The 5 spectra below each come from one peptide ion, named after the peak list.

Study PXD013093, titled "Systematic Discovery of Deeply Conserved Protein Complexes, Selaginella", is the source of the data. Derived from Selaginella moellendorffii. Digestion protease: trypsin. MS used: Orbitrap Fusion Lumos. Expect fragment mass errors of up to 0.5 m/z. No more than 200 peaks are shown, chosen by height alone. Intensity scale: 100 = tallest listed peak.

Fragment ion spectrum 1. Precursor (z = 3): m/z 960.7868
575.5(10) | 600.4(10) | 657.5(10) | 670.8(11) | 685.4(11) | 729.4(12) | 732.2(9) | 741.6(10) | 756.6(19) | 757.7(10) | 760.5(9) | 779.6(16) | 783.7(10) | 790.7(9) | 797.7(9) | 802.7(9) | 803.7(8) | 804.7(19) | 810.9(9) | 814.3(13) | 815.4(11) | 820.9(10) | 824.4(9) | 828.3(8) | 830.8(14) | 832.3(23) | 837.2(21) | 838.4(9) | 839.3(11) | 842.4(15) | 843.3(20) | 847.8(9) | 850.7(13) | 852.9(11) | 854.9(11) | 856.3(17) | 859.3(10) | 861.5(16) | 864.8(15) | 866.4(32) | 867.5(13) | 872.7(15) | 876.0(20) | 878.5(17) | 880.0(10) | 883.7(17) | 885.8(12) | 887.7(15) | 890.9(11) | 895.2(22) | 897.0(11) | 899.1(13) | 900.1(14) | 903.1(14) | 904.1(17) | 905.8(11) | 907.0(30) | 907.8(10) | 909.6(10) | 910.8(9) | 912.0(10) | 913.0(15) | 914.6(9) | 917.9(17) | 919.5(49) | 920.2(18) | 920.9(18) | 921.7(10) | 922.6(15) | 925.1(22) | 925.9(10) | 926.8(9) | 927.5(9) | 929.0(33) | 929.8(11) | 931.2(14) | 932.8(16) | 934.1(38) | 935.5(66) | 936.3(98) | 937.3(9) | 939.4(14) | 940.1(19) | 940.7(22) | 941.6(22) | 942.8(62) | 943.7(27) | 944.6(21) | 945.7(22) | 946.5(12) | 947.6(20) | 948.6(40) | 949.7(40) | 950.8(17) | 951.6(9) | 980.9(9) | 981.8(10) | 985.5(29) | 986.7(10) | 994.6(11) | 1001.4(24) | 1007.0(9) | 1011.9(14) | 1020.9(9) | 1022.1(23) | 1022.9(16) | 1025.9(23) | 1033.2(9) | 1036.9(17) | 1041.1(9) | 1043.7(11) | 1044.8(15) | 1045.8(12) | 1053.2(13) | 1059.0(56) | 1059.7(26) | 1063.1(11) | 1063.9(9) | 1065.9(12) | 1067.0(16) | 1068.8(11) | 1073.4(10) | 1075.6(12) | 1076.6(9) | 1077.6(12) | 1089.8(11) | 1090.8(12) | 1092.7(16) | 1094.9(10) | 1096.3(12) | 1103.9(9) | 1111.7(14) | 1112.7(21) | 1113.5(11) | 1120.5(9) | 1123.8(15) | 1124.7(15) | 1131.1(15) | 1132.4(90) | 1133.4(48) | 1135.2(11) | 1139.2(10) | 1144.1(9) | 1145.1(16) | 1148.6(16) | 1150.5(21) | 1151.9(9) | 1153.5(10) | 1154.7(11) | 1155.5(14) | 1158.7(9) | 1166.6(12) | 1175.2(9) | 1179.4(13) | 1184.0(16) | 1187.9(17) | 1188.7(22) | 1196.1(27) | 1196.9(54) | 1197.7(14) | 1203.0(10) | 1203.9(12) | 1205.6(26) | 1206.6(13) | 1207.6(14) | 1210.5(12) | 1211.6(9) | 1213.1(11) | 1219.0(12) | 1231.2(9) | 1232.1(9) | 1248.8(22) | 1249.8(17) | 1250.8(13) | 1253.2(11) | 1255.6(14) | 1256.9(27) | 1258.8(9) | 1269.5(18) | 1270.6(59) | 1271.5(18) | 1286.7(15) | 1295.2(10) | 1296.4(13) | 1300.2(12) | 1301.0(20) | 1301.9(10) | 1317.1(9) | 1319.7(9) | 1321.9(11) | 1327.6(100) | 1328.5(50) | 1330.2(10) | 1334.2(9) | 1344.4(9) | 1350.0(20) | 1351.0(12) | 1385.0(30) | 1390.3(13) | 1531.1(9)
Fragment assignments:
- y_6, 756.6
- y_7 +Y, 919.5
- y_15 2+, 907.0
- y_16 2+ +G, 935.5
- y_18 2+ +FV, 1059.0
- y_19 2+ +F, 1132.4
- y_22 2+ +DFQ, 1327.6
- b_19 2+, 1112.7
- y_6 13C, 757.7
Ranked matches:
1. LNDFQFFVGESM(+15.99)KDDATYVLAYYK - firm
Modifications: oxidation on M12 | Calculated mass: 2879.3364 Da | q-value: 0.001 | Source protein: TCTP domain-containing protein (SELMODRAFT_161252, D8SHD6)

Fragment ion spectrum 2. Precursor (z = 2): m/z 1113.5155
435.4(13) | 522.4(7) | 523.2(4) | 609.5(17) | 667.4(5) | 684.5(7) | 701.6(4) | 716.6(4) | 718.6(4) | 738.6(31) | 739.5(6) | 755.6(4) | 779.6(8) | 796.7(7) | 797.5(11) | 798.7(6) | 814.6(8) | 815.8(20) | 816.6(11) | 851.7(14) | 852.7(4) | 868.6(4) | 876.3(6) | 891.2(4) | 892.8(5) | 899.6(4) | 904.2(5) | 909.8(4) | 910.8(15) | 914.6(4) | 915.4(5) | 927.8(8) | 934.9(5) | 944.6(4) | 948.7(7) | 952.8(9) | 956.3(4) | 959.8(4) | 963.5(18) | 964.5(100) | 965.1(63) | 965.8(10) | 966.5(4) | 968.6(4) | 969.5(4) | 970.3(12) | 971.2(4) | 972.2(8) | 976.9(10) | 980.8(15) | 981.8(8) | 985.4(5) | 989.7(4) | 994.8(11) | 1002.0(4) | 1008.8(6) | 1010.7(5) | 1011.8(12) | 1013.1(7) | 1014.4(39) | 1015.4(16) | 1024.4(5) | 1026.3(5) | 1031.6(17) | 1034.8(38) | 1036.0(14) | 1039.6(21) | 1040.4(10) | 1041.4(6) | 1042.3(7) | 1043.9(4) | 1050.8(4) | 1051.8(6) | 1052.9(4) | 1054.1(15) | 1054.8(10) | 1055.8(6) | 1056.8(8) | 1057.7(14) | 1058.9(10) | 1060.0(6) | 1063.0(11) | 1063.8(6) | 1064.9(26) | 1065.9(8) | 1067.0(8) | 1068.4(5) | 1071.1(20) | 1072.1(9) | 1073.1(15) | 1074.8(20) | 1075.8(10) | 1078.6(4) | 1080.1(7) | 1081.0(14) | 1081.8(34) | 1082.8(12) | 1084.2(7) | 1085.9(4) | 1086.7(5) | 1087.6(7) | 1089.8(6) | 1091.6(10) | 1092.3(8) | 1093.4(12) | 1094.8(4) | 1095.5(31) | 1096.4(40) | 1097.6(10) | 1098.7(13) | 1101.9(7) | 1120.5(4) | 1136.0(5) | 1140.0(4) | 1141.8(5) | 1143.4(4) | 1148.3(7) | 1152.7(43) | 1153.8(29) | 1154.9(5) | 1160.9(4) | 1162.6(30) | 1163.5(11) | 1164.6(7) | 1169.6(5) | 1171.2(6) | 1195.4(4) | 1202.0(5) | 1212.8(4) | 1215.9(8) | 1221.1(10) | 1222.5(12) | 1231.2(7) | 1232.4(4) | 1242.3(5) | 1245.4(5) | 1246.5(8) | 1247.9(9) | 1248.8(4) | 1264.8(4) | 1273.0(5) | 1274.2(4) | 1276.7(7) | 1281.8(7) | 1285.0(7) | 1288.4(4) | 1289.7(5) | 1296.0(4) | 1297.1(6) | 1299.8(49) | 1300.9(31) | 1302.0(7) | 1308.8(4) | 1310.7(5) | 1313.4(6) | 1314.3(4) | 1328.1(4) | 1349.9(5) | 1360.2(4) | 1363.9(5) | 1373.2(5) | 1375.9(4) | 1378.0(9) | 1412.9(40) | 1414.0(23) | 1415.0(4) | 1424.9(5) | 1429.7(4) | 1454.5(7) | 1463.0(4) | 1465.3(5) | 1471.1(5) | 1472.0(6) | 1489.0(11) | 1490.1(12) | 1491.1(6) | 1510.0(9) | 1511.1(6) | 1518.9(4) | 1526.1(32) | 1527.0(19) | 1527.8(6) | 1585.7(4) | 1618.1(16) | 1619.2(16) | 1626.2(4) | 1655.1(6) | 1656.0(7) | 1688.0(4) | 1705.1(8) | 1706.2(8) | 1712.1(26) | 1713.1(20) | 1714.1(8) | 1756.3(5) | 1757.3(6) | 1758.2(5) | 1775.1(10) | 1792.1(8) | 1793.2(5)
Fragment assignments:
- y_3 +PYR, 435.4
- y_4 +S, 522.4
- y_5 +S, 609.5
- y_6 +E, 738.6
- y_7 +I, 851.7
- y_8 +E, 980.8
- y_9 +D, 1095.5
- y_10 +G, 1152.7
- y_11 +M(+15.99), 1299.8
- y_12 +L, 1412.9
- y_13 +L, 1526.1
- y_15 +GE, 1712.1
- y_17 2+ +NL, 970.3
- y_18 2+ +E, 1034.8
- b_7, 701.6
- b_8 +L, 814.6
- b_9 +L, 927.8
- b_10 +M(+15.99), 1074.8
- b_13 +GDE, 1375.9
- b_14 +I, 1489.0
- b_15 +E, 1618.1
- b_16 +S, 1705.1
- b_17 +S, 1792.1
- y_11-H2O, 1281.8
- b_7-NH3, 684.5
- b_8-NH3, 797.5
- b_9-H2O, 909.8
- b_9-NH3, 910.8
- b_10-H2O, 1056.8
- b_10-NH3, 1057.7
- b_16-NH3, 1688.0
- y_6 13C, 739.5
- y_7 13C, 852.7
- y_8 13C, 981.8
- b_10 13C, 1075.8
- y_10 13C, 1153.8
- y_11 13C, 1300.9
- y_12 13C, 1414.0
- b_14 13C, 1490.1
- y_13 13C, 1527.0
- b_15 13C, 1619.2
- b_16 13C, 1706.2
- y_15 13C, 1713.1
- b_17 13C, 1793.2
Ranked matches:
1. SAENLGELLM(+15.99)GDEIESSPYR - firm
Modifications: oxidation on M10 | Calculated mass: 2225.0158 Da | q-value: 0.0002

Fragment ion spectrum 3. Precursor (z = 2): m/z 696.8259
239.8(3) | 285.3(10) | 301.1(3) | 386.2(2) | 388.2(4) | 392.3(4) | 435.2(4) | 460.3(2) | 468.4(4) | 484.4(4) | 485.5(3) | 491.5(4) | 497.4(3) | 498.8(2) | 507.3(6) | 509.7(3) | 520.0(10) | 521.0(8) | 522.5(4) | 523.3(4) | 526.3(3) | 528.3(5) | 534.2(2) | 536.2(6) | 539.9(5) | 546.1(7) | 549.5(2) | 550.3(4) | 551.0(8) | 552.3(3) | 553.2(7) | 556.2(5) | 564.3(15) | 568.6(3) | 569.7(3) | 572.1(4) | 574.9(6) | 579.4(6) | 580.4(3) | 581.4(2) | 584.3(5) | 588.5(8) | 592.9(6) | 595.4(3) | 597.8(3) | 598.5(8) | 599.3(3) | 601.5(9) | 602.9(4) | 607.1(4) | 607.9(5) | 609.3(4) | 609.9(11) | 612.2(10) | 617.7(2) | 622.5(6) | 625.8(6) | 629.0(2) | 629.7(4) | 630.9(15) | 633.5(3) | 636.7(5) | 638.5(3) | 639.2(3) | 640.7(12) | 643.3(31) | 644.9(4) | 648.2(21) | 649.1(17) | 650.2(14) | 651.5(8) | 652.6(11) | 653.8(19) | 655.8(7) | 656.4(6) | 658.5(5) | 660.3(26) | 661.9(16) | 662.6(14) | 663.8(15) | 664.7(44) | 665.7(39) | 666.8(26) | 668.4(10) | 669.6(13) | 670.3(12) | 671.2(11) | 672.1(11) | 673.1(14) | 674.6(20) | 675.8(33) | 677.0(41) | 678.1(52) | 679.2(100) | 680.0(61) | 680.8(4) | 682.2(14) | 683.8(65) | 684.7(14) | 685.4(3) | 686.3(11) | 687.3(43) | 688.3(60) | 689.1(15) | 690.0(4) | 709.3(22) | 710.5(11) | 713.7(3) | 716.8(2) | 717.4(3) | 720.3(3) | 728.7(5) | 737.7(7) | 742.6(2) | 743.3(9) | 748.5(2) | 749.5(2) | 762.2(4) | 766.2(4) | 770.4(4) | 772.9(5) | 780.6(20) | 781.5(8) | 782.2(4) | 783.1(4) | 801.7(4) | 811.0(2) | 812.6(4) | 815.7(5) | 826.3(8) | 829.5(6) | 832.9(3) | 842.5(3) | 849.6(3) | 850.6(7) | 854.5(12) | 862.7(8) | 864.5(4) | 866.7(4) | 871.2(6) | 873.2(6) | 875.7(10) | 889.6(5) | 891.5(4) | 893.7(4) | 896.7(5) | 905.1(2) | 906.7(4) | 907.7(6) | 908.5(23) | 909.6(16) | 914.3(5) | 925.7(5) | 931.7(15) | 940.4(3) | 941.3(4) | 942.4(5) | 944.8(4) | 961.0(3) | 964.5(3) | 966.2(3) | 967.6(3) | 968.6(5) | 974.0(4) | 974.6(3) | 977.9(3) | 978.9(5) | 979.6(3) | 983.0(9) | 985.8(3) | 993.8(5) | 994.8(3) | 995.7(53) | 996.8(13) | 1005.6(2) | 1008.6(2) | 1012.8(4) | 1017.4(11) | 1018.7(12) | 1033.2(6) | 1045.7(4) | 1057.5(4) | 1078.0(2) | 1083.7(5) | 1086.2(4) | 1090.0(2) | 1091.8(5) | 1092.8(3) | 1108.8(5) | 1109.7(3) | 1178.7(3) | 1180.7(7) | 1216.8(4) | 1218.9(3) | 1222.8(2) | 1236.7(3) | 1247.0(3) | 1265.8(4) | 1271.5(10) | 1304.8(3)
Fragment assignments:
- y_4, 522.5
- y_5 +E, 651.5
- y_6 +E, 780.6
- y_7 +Q, 908.5
- y_8 +S, 995.7
- y_9 +I, 1108.8
- y_10 +N, 1222.8
- y_10 2+, 612.2
- y_11 2+ +G, 640.7
- b_3 +LGN, 285.3
- b_7, 742.6
- b_8-NH3, 854.5
- prec-H2O 2+, 688.3
- y_6 13C, 781.5
- y_7 13C, 909.6
- y_8 13C, 996.8
- y_9 13C, 1109.7
Ranked matches:
1. LGNISQEEAM(+15.99)ER - good
Modifications: oxidation on M10 | Calculated mass: 1391.6351 Da | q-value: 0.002

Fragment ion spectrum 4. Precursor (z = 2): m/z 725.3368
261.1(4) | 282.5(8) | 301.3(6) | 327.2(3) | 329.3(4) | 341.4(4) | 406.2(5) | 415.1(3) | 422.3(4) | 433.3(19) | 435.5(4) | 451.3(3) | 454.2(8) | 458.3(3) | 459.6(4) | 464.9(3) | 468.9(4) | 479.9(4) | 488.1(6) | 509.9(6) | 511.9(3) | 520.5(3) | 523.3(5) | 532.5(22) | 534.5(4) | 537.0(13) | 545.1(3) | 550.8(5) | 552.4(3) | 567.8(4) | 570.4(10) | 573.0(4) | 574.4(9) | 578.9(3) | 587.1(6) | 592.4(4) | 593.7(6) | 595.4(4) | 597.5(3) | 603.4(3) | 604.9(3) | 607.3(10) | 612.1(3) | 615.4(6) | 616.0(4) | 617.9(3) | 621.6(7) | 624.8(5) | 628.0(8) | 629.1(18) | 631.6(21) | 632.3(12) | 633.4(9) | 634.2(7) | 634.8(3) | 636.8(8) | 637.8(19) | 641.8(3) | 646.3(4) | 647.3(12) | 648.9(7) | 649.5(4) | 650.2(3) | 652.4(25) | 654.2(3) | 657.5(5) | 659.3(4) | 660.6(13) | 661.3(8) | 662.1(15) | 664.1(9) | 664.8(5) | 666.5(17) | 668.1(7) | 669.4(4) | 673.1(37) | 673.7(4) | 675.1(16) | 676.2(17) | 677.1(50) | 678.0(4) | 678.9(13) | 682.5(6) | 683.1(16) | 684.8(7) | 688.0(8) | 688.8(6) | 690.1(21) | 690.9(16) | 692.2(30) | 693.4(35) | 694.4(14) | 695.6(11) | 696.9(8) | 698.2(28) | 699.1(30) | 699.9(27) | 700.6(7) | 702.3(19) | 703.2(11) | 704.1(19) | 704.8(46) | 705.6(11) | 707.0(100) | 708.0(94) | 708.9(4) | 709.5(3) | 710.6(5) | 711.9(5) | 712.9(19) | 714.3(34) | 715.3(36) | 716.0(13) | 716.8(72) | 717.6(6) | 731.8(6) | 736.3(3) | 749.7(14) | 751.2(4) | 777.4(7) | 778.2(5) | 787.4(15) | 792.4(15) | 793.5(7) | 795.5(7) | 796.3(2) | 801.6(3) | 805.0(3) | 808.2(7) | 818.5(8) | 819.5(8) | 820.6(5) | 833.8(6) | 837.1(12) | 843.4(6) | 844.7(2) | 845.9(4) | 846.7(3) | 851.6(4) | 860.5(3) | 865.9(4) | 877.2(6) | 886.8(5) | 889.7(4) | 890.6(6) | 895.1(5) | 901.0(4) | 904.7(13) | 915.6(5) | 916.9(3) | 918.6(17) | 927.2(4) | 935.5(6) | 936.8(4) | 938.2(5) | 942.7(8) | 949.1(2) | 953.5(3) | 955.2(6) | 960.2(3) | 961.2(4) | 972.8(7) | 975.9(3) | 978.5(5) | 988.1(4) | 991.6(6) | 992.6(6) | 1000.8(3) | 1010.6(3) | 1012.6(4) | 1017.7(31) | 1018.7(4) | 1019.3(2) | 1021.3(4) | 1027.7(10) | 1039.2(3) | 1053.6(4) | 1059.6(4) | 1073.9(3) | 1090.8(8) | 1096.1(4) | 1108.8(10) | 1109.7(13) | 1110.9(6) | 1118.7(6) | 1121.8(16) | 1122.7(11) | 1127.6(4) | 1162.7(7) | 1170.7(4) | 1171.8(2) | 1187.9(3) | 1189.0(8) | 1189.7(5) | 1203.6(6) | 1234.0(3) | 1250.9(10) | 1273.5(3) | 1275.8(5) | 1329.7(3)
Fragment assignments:
- y_4, 433.3
- y_5 +V, 532.5
- y_6 +V, 631.6
- y_10, 1121.8
- y_12 2+ +QE, 690.1
- b_3 +AQE, 329.3
- b_4 +E, 458.3
- b_8, 918.6
- b_9 +V, 1017.7
- b_12 +GNS, 1275.8
- b_11-H2O, 1170.7
- a_3, 301.3
- prec-H2O 2+, 716.8
- b_9 13C, 1018.7
- y_10 13C, 1122.7
- b_11-H2O 13C, 1171.8
Ranked matches:
1. AQEEM(+15.99)DVVVGNSR - firm
Modifications: oxidation on M5 | Calculated mass: 1448.6566 Da | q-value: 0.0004 | Source protein: Uncharacterized protein CYP797H2 (CYP797H2, D8SF93)

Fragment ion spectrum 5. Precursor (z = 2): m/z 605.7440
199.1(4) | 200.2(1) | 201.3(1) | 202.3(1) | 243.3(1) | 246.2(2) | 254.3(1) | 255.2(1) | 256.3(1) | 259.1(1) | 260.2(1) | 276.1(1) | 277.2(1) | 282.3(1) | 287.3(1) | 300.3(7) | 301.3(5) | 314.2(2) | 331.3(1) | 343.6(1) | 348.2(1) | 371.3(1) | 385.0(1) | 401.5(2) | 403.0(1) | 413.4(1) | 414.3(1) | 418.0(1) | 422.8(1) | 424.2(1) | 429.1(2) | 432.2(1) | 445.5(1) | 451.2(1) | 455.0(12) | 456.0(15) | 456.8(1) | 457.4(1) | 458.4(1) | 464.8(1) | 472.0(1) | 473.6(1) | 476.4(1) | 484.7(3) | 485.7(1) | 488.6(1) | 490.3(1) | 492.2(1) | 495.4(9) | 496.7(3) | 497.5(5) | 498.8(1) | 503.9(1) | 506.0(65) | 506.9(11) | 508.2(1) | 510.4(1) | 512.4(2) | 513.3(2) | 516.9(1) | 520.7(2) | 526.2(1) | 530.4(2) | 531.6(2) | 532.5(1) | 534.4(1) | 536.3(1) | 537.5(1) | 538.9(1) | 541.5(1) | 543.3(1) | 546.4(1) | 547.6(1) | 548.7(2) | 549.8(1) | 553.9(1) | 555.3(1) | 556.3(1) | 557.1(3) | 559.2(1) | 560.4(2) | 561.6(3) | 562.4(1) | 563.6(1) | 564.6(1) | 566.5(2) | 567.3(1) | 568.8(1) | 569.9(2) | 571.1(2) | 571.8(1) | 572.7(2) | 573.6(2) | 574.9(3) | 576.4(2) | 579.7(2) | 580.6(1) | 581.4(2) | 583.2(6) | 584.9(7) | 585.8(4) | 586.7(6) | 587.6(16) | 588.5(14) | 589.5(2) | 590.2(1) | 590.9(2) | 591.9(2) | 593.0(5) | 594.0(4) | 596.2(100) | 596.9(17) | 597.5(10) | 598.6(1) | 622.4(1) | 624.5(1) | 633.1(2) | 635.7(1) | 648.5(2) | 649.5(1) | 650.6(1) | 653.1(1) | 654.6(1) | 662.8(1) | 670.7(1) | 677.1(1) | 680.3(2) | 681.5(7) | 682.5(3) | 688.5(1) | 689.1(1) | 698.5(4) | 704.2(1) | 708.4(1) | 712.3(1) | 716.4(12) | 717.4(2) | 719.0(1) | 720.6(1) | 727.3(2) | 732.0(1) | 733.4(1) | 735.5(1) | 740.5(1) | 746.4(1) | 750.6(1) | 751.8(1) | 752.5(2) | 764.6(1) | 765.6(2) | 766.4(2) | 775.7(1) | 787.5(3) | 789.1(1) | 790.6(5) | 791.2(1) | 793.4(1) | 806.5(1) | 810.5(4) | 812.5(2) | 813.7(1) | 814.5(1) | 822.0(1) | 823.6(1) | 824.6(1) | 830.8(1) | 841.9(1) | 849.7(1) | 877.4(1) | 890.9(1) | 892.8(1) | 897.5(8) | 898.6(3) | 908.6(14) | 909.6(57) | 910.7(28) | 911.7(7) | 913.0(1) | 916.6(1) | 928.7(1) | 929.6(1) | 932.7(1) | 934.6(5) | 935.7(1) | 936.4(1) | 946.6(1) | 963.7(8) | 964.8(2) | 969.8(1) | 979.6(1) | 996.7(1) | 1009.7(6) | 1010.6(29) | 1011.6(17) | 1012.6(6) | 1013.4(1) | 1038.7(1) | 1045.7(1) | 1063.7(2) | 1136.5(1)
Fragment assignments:
- y_4, 495.4
- y_6 +GE, 681.5
- y_7 +E, 810.5
- y_8 +S, 897.5
- b_3 +VDV, 314.2
- b_5 +SE, 530.4
- b_7 +GE, 716.4
- b_8 +A, 787.5
- b_9 +M(+15.99), 934.6
- b_5-H2O, 512.4
- b_7-H2O, 698.5
- y_6 13C, 682.5
- b_7 13C, 717.4
- y_8 13C, 898.6
- b_9 13C, 935.7
Ranked matches:
1. VDVSEGEAM(+15.99)EE - good
Modifications: oxidation on M9 | Calculated mass: 1209.4707 Da | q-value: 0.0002